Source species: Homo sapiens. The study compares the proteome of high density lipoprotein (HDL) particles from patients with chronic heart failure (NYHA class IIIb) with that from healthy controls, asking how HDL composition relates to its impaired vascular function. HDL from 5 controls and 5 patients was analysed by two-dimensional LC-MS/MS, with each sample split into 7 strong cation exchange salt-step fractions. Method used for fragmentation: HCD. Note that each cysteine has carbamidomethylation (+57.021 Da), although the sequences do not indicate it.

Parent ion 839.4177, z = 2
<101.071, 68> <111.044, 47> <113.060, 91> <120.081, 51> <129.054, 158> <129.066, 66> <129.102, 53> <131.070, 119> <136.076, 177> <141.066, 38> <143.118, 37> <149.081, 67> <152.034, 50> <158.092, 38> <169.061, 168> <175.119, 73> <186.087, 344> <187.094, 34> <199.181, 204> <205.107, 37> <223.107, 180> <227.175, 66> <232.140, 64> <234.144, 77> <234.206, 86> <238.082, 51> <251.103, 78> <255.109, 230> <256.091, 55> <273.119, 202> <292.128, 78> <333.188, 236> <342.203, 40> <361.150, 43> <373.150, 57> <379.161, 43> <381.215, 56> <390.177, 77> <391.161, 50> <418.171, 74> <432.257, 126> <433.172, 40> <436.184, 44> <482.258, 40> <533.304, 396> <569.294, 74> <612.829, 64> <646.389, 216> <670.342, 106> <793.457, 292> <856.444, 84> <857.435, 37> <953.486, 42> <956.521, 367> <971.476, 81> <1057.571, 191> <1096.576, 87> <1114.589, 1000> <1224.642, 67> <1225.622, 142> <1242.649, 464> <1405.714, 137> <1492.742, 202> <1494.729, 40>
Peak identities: [(175.119, "y(1) +R"), (232.140, "y(2) +G"), (333.188, "y(3) +T"), (432.257, "y(4) +V"), (533.304, "y(5) +T"), (646.389, "y(6) +I"), (793.457, "y(7) +F"), (956.521, "y(8) +Y"), (1057.571, "y(9) +T"), (1114.589, "y(10) +G"), (1242.649, "y(11) +Q"), (1405.714, "y(12) +Y"), (1492.742, "y(13) +S"), (186.087, "b(2) +GQ"), (273.119, "b(3) +S"), (436.184, "b(4) +Y"), (1096.576, "y(10)-H2O"), (1224.642, "y(11)-H2O"), (1225.622, "y(11)-NH3"), (612.829, "y(11)-H2O^2"), (169.061, "b(2)-NH3"), (255.109, "b(3)-H2O"), (256.091, "b(3)-NH3"), (418.171, "b(4)-H2O"), (158.092, "a(2)"), (223.107, "int. SY-CO"), (251.103, "int. SY"), (292.128, "int. YQ"), (361.150, "int. QSY-H2O"), (379.161, "int. QSY"), (101.071, "immonium Q"), (120.081, "immonium F"), (136.076, "immonium Y")]
Proposed sequence: GQSYQGTYFITVTGR, probability 0.99
PTMs: none | Matched intensity: 74% | Bond coverage: 13 of 14 | From protein: Apolipoprotein(a) (LPA, P08519) | Protein positions: 945-959 | Protein's organism: Homo sapiens | Observed mass: 1676.821 Da